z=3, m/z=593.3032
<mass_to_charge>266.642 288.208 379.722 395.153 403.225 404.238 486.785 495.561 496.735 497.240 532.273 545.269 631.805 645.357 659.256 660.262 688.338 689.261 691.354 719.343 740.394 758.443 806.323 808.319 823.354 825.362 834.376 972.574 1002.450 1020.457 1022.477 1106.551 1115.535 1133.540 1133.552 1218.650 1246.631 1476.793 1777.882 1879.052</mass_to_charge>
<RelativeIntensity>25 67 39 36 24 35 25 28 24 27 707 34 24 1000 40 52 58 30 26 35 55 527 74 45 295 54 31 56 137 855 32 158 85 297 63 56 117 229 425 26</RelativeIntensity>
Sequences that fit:
1) DWGHYFK(+86.04)IIEDLR (fairly confident, 90%)
PTMs: hydroxyisobutyrylation on K7 | Intensity explained: 80% | Cleavages seen: 8 of 12 | Protein match: Keratin, type I cytoskeletal 18 (Krt18, P05784) | Order taken from the database: D1-W2, G3-Y5, L12-R13
Interpreted peaks:
y5	645.357
b7	1020.457
y4	532.273
y6	758.443
precursor	1777.882
b8	1133.540
y11	1476.793
b7-H2O	1002.450
b9	1246.631
b8-H2O	1115.535
b6	806.323
y2	288.208
b10^2+	688.338
y7	972.574
b5	659.256
y6^2+	379.722
y4^2+	266.642
y7^2+	486.785
y3	403.225

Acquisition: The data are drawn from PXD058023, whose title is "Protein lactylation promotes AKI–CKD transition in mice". The sample comes from Mus musculus. Conditions of this sample: material: kidney. Digest: trypsin. Measured on timsTOF Pro. These are deconvoluted peaks, so an ion of higher charge, the precursor included, can appear at its 1+ m/z.